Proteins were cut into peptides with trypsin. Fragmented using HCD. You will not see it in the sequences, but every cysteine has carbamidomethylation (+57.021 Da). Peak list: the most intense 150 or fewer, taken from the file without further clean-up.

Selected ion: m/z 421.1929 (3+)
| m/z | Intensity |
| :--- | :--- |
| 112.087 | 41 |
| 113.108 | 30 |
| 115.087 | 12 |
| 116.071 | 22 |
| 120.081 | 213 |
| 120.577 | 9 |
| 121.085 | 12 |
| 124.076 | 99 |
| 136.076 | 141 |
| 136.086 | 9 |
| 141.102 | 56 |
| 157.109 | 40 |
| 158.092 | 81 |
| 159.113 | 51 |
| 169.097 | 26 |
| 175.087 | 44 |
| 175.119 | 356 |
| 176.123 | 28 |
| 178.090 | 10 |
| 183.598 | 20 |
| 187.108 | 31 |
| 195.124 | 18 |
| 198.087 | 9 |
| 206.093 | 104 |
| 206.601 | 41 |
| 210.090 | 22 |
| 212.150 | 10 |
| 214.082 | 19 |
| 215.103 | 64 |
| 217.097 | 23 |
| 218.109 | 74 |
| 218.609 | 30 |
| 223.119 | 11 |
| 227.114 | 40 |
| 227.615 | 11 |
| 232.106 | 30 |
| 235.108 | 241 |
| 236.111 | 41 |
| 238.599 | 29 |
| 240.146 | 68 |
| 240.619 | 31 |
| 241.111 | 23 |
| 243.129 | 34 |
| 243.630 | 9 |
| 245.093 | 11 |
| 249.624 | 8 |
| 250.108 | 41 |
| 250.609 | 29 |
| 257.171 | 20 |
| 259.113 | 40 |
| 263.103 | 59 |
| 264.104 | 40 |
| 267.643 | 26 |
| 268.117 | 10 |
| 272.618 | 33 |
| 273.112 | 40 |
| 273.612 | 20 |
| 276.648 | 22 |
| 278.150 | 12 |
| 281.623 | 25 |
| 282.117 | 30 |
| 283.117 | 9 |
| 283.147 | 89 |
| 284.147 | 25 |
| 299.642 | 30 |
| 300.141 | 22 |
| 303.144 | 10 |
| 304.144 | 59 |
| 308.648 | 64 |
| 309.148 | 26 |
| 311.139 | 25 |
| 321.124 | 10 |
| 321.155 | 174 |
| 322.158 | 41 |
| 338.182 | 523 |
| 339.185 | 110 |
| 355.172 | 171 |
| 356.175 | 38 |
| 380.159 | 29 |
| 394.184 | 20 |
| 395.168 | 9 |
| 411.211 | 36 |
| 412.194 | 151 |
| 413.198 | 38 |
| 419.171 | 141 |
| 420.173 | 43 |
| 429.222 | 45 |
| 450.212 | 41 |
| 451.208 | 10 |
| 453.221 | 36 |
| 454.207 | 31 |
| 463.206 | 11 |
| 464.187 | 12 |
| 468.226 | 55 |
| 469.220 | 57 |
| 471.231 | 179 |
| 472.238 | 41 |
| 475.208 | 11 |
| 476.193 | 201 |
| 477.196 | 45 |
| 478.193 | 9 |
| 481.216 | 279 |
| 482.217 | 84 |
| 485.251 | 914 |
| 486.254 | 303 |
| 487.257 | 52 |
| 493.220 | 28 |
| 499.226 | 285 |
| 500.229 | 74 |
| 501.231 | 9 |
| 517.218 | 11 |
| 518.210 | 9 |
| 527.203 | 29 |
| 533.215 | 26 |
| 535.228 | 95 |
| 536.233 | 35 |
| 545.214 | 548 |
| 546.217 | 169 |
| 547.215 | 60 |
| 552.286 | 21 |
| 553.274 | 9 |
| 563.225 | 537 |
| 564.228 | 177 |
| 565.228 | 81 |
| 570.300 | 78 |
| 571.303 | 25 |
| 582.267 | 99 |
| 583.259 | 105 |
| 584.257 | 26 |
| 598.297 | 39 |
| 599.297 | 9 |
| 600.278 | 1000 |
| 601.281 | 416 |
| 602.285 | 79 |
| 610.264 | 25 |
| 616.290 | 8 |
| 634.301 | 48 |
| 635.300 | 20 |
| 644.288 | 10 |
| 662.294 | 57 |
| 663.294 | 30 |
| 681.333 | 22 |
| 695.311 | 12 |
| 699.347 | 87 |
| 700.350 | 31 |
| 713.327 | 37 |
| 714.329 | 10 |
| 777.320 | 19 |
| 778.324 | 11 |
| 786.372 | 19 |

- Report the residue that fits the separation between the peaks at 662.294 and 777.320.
  Observed 115.026, residue mass 115.027, matched to aspartate (D).

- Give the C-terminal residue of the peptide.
  Arginine (R).

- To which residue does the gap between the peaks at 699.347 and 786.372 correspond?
  Difference 87.025, in line with serine (S) (residue mass 87.032).

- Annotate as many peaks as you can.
  600.278 is y4, 485.251 is y3, 545.214 is b5-18, 563.225 is b5, 338.182 is y2, 601.281 is y4 M+1, 175.119 is y1, 486.254 is y3 M+1, 499.226 is b5-64, 235.108 is int. DF-28, 120.081 is immonium F, 476.193 is b4, 564.228 is b5 M+1, 321.155 is y2-17, 355.172 is b3-64, 546.217 is b5-18 M+1, 412.194 is b4-64, 419.171 is b3, 136.076 is immonium Y, 339.185 is y2 M+1, 582.267 is y4-18, 535.228 is b9-18^2, 699.347 is y5, 565.228 is b5 M+2, 158.092 is y1-17, 602.285 is y4 M+2, 500.229 is b5-64 M+1, 240.146 is b2-64, 215.103 is int. VD, 263.103 is int. DF, 304.144 is b2, 662.294 is b6, 468.226 is y3-17, 487.257 is y3 M+2, 159.113 is int. SV-28, 634.301 is a6, 477.196 is b4 M+1, 420.173 is b3 M+1, 236.111 is int. DF-28 M+1, 112.087 is immonium R-17, 322.158 is y2-17 M+1, 273.112 is b5-18^2, 157.109 is y1-18, 598.297 is b6-64, 356.175 is b3-64 M+1, 413.198 is b4-64 M+1, 713.327 is b7-64, 243.129 is y3^2, 700.350 is y5 M+1, 187.108 is int. SV, 663.294 is b6 M+1, 282.117 is b5^2, 238.599 is b4^2, 380.159 is b7-18^2, 176.123 is y1 M+1, 169.097 is int. SV-18, 311.139 is int. FY, 210.090 is b3^2, 681.333 is y5-18, 635.300 is a6 M+1, 273.612 is b5-18^2 M+1, 777.320 is b7, 786.372 is y6, 121.085 is immonium F M+1, 778.324 is b7 M+1, 714.329 is b7-64 M+1, 644.288 is b6-18, 501.231 is b5-64 M+2, 599.297 is b6-64 M+1, 243.630 is y3^2 M+1

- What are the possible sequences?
  RM(ox)DGSVDFYR [99%]

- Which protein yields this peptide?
  Ficolin-1 (FCN1, O00602), residues 161 to 170.

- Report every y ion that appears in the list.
  y1, y2, y3, y4, y5 and y6.

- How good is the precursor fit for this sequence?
  Against the calculated m/z of 421.1925, the error is +0.9 ppm.